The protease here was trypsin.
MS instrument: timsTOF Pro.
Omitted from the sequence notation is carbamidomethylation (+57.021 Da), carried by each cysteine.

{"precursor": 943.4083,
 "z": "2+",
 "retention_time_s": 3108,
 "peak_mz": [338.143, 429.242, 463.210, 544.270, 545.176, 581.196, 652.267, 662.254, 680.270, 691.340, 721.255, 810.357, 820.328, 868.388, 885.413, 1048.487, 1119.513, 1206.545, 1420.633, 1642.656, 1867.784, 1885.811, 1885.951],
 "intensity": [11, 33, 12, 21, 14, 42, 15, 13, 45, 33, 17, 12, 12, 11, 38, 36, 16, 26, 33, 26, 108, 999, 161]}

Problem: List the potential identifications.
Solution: CGFTDVSAYGHFDGQPK (0.99)

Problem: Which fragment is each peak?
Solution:
mz,ion
1885.811,precursor
680.270,b_6
581.196,b_5
885.413,y_8
1048.487,y_9
429.242,y_4
691.340,y_6
1420.633,y_13
1206.545,y_11
1642.656,b_15
544.270,y_5
1119.513,y_10
652.267,a_6
662.254,b_6-H2O
820.328,b_8-H2O
868.388,y_8-NH3